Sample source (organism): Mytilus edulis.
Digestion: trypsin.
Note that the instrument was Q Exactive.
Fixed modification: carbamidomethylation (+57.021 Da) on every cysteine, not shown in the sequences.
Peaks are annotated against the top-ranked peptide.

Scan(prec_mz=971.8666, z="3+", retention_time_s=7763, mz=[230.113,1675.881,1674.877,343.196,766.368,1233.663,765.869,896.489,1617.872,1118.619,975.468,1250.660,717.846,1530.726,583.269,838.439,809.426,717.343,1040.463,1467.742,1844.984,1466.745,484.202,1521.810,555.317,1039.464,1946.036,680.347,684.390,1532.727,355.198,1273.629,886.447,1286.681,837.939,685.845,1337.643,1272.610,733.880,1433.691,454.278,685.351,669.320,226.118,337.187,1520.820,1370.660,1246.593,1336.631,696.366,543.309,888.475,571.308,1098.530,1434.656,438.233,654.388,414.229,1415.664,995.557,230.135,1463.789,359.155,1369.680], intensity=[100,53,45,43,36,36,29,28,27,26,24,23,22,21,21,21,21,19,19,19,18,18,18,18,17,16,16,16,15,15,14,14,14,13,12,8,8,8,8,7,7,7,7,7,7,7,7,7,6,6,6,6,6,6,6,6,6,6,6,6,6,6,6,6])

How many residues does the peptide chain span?
Peptide length = 29 residues.

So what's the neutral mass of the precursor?
Neutral mass: 2912.578 Da; formula: (m/z − 1.00728) × 3.

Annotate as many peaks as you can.
454.278 y_4 | 555.317 y_5 +T | 654.388 y_6 +V | 896.489 y_8 +NQ | 995.557 y_9 +V | 1463.789 y_13 | 1520.820 y_14 +G | 1617.872 y_15 +P | 809.426 y_15 2+ | 1674.877 y_16 +G | 837.939 y_16 2+ | 1844.984 y_18 +GI | 1946.036 y_19 +T | 1250.660 y_25 2+ | 230.113 b_2 +TQ | 343.196 b_3 +I | 414.229 b_4 +A | 226.118 internal-APG | 355.198 internal-PGSI | 838.439 y_16 2+ isotope | 1675.881 y_16 isotope

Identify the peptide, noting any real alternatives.
TQIAPGSITVTGIGPGPEELVNQVTGHLK
How sure: 90%

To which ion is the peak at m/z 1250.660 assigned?
m/z 1250.660 is y_25 2+: the last 25 residues (PGSITVTGIGPGPEELVNQVTGHLK), charge 2+.

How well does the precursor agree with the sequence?
theoretical_mz=971.8609; error=+5.9 ppm.